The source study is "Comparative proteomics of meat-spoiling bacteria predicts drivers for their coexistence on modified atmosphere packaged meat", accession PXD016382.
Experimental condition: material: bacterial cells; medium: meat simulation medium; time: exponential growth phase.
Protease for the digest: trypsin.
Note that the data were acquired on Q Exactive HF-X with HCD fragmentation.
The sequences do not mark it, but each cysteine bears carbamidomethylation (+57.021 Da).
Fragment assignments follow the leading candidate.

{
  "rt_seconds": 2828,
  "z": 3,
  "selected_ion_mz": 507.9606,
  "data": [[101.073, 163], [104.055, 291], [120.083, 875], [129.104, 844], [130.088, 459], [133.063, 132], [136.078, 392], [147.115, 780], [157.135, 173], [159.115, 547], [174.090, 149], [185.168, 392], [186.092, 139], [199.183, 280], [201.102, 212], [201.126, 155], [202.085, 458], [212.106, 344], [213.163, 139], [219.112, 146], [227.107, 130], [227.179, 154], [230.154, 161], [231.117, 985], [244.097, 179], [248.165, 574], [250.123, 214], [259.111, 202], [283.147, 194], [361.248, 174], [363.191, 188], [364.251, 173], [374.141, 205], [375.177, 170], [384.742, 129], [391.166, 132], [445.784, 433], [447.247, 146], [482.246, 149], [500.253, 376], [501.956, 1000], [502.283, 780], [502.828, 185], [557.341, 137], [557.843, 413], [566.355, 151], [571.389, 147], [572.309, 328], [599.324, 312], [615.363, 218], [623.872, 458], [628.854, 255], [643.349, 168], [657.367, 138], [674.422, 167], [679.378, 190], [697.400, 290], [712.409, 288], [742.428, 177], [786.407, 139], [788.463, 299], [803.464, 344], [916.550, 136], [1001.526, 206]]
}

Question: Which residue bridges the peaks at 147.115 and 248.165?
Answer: A gap of 101.050 fits threonine (T), residue mass 101.048.

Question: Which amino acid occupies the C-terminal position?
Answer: Lysine, written K.

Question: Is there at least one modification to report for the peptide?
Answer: No, there is none to report.

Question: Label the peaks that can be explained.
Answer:
m/z 147.12: y1 +K
m/z 248.17: y2 +T
m/z 361.25: y3 +L
m/z 571.39: y5 +PI
m/z 364.25: y6^2 +R
m/z 445.78: y7^2 +Y
m/z 566.36: y9^2 +QL
m/z 623.87: y10^2 +D
m/z 697.40: y11^2 +F
m/z 391.17: b3 +QFD
m/z 129.10: y1-H2O
m/z 130.09: y1-NH3
m/z 230.15: y2-H2O
m/z 557.34: y9-H2O^2
m/z 557.84: y9-NH3^2
m/z 615.36: y10-NH3^2
m/z 259.11: b2-NH3
m/z 374.14: b3-NH3
m/z 572.31: b9-H2O^2
m/z 628.85: b10-H2O^2
m/z 679.38: b11-H2O^2
m/z 101.07: a1
m/z 501.96: parent-H2O^3
m/z 502.28: parent-NH3^3
m/z 199.18: internal IL-CO
m/z 227.18: internal IL
m/z 244.10: internal DQ
m/z 120.08: F immonium
m/z 136.08: Y immonium

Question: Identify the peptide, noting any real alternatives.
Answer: QFDQLYRPILTK (very high)